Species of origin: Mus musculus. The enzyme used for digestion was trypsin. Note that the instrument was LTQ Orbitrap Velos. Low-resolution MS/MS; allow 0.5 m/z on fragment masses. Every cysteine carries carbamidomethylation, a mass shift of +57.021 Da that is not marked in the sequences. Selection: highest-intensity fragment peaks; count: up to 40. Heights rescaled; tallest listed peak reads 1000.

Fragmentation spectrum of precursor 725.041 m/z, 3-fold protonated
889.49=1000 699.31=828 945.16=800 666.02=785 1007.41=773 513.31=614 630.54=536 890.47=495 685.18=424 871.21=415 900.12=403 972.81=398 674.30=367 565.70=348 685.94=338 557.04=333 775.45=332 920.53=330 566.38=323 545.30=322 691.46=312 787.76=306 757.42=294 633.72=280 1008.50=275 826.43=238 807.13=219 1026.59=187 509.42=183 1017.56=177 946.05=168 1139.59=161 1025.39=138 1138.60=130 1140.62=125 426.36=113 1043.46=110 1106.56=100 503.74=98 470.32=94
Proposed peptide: QTEQLKDAELKNTELQER - firm, 99%
Formula: C90H153N27O35 | Calculated monoisotopic mass: 2172.1022 Da | Explained intensity: 46% | Bonds covered: 10 of 17 | Neutral mass: 2172.101 Da | Order not shown by the fragments: Q1-T2, E3-L5, K6-D7, L15-R18
Marked peaks:
889.49=1000[y7] 699.31=828[?] 945.16=800[?] 666.02=785[y11²⁺] 1007.41=773[?] 513.31=614[?] 630.54=536[y10²⁺] 890.47=495[y7+i] 685.18=424[?] 871.21=415[?] 900.12=403[?] 972.81=398[y16²⁺] 674.30=367[y5] 565.70=348[y9²⁺] 685.94=338[?] 557.04=333[?] 775.45=332[y6] 920.53=330[?] 566.38=323[?] 545.30=322[y4] 691.46=312[?] 787.76=306[y13²⁺] 757.42=294[y6-H2O] 633.72=280[?] 1008.50=275[?] 826.43=238[b7-NH3] 807.13=219[?] 1026.59=187[?] 509.42=183[y8²⁺] 1017.56=177[y8] 946.05=168[?] 1139.59=161[b10-NH3] 1025.39=138[?] 1138.60=130[b10-H2O] 1140.62=125[b10-NH3+i] 426.36=113[?] 1043.46=110[b9] 1106.56=100[?] 503.74=98[?] 470.32=94[b4-NH3]